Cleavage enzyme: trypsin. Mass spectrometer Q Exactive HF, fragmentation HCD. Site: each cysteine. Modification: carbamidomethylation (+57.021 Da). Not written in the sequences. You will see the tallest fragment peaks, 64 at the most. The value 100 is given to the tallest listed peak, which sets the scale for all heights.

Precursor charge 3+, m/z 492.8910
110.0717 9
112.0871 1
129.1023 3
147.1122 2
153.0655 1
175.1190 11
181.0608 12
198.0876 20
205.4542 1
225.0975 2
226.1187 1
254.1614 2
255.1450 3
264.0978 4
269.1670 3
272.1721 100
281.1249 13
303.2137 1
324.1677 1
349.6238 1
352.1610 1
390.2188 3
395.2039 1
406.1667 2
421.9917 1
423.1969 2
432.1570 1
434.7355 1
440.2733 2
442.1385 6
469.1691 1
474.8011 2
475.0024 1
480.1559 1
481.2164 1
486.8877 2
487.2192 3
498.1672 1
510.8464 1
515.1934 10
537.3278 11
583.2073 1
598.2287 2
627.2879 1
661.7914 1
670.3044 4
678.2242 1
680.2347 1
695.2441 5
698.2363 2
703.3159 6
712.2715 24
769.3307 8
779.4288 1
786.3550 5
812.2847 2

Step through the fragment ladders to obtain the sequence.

Precursor: m/z 492.8910; charge: 3+; neutral mass: 1475.651 Da.

y series, C-terminal residue first, counted from water plus a proton (19.018):
y1 175.1190: +156.1012 = R
y2 303.2137: +128.0947 = K
y3 440.2733: +137.0596 = H
y4 537.3278: +97.0545 = P
y ion 779.4288: +242.1010 = maybe N + Q; order not shown
Final y -> MH+: 697.23 = an unresolved gap

The b ladder begins at 1.007 (a proton) and is read from the N-terminus:
b2 225.0975: +224.0902 = maybe H + S; order not shown
b4 469.1691: +244.0716 = maybe D + E, or M(+15.99) + P; order not shown
b5 583.2073: +114.0382 = N
b6 698.2363: +115.0290 = D
b ion 812.2847: +114.0484 = a gap consistent with N, or G + G

The complement of y 537.3278 lies 128.05 from b 812.2847: Q

That gives [gap 224.0902][gap 244.0716]ND[gap 114.0484]QPHKR; these steps do not settle the rest.

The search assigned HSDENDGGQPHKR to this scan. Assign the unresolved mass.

Gap 224.0902 -> HS (224.091)
Gap 244.0716 -> DE (244.070)
Gap 114.0484 -> GG (114.043)
Peptide mass: 1475.650 Da (calculated).

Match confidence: almost certain, 99%
Explained peaks:
110.07 imm H
112.09 imm R-NH3
175.12 y1
225.10 b2
269.17 y4²⁺
303.21 y2
349.62 b6²⁺
390.22 y7²⁺
440.27 y3
469.17 b4
486.89 precursor-H2O³⁺
487.22 precursor-NH3³⁺
537.33 y4
583.21 b5
661.79 y12-NH3²⁺
670.30 y12²⁺
680.23 b6-H2O
698.24 b6
779.43 y7
812.28 b8